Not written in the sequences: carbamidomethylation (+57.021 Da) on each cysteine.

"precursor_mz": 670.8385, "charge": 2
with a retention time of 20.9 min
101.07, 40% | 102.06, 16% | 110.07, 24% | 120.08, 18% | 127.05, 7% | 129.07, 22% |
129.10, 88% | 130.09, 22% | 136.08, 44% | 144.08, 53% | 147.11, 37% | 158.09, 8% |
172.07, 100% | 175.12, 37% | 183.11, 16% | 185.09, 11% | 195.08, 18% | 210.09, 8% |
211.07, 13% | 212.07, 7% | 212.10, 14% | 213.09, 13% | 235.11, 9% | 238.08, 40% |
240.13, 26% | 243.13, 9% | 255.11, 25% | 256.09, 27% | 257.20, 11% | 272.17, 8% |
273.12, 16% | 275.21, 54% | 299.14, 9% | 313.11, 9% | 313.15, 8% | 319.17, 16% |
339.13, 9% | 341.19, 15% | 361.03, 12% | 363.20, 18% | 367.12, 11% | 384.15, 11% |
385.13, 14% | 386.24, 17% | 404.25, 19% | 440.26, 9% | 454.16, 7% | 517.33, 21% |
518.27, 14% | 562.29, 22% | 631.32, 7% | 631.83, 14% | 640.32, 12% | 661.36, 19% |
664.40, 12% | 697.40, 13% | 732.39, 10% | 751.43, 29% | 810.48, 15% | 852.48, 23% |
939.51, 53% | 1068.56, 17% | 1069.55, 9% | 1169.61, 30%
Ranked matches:
* [Carbamyl]-QTESTSFLEKK 0.99
Elemental formula: C57H93N15O22 | Precursor error: +0.4 ppm | Intensity explained: 57% | Taxon: Homo sapiens | Observed mass: 1339.662 Da
What each peak is:
  101.07 Q immonium
  102.06 E immonium
  120.08 F immonium
  129.10 y1-H2O
  130.09 y1-NH3
  144.08 a1
  147.11 y1
  172.07 b1
  235.11 int SF
  243.13 int LE
  255.11 b2-H2O
  256.09 b2-NH3
  257.20 y2-H2O
  273.12 b2
  275.21 y2
  384.15 b3-H2O
  385.13 b3-NH3
  386.24 y3-H2O
  404.25 y3
  517.33 y4
  664.40 y5
  751.43 y6
  852.48 y7
  939.51 y8
  1068.56 y9
  1169.61 y10

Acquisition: Organism(s): Homo sapiens. Sample details: material: lung tissue; clinical group: lung squamous cell carcinoma tumor; method: label-free LC-MS/MS, Q Exactive, basic reversed-phase fractionation; fraction: bRPLC fraction 03. Protease for the digest: trypsin. Fragmented by HCD.